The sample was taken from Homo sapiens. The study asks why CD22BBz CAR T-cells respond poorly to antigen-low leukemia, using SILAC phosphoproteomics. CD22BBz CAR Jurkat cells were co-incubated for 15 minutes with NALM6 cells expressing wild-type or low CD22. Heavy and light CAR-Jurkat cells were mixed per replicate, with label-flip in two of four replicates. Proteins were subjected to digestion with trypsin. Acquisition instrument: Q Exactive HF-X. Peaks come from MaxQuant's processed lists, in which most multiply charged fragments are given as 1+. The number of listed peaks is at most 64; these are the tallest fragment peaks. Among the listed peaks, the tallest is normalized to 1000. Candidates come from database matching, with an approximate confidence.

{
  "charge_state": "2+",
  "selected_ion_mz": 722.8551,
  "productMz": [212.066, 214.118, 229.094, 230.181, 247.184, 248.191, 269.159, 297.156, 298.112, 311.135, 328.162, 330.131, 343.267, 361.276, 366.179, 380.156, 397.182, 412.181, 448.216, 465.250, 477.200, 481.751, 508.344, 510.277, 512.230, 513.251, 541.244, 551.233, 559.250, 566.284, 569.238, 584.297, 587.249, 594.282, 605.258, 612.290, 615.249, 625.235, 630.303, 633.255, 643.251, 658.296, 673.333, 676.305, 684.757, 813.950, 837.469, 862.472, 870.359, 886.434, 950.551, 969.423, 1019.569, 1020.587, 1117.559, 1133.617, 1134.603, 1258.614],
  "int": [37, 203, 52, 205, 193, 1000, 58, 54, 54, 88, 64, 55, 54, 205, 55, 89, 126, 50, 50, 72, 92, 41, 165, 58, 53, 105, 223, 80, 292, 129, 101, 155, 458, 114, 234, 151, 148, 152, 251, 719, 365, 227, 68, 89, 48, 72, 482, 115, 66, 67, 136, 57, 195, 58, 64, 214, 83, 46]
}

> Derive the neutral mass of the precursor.
A neutral mass of 1443.696 Da follows from (m/z − 1.00728) × 2.

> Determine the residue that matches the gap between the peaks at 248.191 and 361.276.
Gap: 113.085 | Match: leucine or isoleucine (L/I) | Residue mass: 113.084

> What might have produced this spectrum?
VNNS[+79.9663]IDDVFLPK[+4.0251] (secure, 99%)

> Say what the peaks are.
214.118 b2
230.181 y2-H2O
248.191 y2
311.135 b3-NH3
328.162 b3
330.131 internal DDV
343.267 y3-H2O
361.276 y3
397.182 b4-H3PO4
477.200 internal DDVF
508.344 y4
510.277 b5-H3PO4
673.333 y11^2
837.469 y7
950.551 y8
1019.569 y9-H3PO4
1117.559 y9
1133.617 y10-H3PO4

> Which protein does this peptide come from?
Isoform 2 of Protein FAM193A (FAM193A, P78312-2), residues 1162 to 1173; the same sequence is also encoded elsewhere (other genes: 2).